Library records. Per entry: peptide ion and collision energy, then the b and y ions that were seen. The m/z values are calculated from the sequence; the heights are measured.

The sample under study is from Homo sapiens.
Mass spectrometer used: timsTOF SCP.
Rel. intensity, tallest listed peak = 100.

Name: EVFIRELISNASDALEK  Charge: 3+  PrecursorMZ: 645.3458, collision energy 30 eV
276.155|61 [y_2];
331.671|76 [y_6++];
376.187|62 [b_3];
387.711|62 [b_6++];
389.239|32 [y_3];
444.253|72 [b_7++];
460.277|18 [y_4];
467.727|47 [y_9++];
500.795|52 [b_8++];
544.311|41 [b_9++];
575.304|48 [y_5];
636.851|64 [b_11++];
645.372|38 [b_5];
662.336|77 [y_6];
723.383|40 [y_13++];
733.373|100 [y_7];
774.414|45 [b_6];
779.925|10 [y_14++];
847.416|68 [y_8];
853.460|68 [y_15++];
887.499|42 [b_7];
902.994|81 [y_16++];
934.448|86 [y_9];
1000.583|18 [b_8];
1047.532|11 [y_10];
1087.615|36 [b_9]

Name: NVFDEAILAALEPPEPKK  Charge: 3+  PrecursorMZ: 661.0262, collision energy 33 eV
348.208|91 [y_6++];
361.187|100 [b_3];
372.261|58 [y_3];
476.214|48 [b_4];
540.308|23 [y_10++];
598.356|34 [y_5];
676.294|42 [b_6];
695.409|76 [y_6];
789.378|54 [b_7];
824.451|67 [y_7];
884.480|76 [y_16++];
902.462|38 [b_8];
937.535|45 [y_8];
1008.572|24 [y_9];
1079.609|75 [y_10]

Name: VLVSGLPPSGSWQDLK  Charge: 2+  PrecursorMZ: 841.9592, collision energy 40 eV
312.228|48 [b_3];
399.260|40 [b_4];
456.282|55 [b_5];
569.366|100 [b_6];
666.419|44 [b_7];
850.503|25 [b_9];
1017.500|69 [y_9];
1114.553|39 [y_10]

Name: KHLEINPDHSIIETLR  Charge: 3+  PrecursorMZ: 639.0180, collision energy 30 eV
266.161|60 [b_2];
372.734|84 [y_6++];
379.245|45 [b_3];
474.251|56 [b_8++];
484.780|71 [y_8++];
508.288|100 [b_4];
518.293|66 [y_4];
542.293|63 [y_9++];
542.780|71 [b_9++];
586.296|93 [b_10++];
590.820|57 [y_10++];
621.372|59 [b_5];
631.377|42 [y_5];
704.383|52 [y_12++];
735.415|13 [b_6];
744.461|93 [y_6];
763.902|58 [b_13++];
768.904|48 [y_13++];
825.446|47 [y_14++];
831.493|63 [y_7];
893.976|81 [y_15++];
947.495|12 [b_8];
1180.632|44 [y_10]

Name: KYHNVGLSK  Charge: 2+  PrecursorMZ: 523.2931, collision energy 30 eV
234.145|38 [y_2];
292.166|13 [b_2];
404.250|83 [y_4];
429.224|35 [b_3];
503.319|32 [y_5];
543.267|28 [b_4];
617.362|100 [y_6];
642.336|14 [b_5];
699.357|21 [b_6];
754.421|83 [y_7];
812.441|47 [b_7];
899.473|20 [b_8];
917.484|43 [y_8]

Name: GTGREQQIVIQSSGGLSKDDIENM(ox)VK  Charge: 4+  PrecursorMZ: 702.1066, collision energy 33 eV
372.199|32 [b_4];
379.183|53 [b_7++];
393.217|35 [y_3];
435.725|49 [b_8++];
485.259|41 [b_9++];
541.801|56 [b_10++];
605.831|48 [b_11++];
629.300|28 [b_6];
636.302|57 [y_5];
649.347|25 [b_12++];
682.840|30 [y_12++];
711.351|31 [y_13++];
749.386|15 [y_6];
754.867|57 [y_14++];
757.359|92 [b_7];
798.383|100 [y_15++];
862.412|43 [y_16++];
864.413|31 [y_7];
870.443|49 [b_8];
918.954|45 [y_17++];
968.488|60 [y_18++];
969.511|20 [b_9];
971.503|29 [b_19++];
979.440|26 [y_8];
1082.595|21 [b_10];
1150.080|29 [b_22++];
1194.567|34 [y_10]

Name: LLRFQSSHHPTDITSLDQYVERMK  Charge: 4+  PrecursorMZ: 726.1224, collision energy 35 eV
434.254|31 [y_3];
477.247|39 [y_7++];
534.761|59 [y_8++];
553.796|68 [b_9++];
563.297|80 [y_4];
634.819|29 [y_10++];
662.365|34 [y_5];
710.360|37 [b_12++];
741.885|85 [y_12++];
766.902|29 [b_13++];
817.426|53 [b_14++];
825.429|47 [y_6];
860.942|54 [b_15++];
898.448|100 [y_15++];
917.484|59 [b_16++];
969.526|60 [b_8];
974.997|58 [b_17++];
1039.027|62 [b_18++]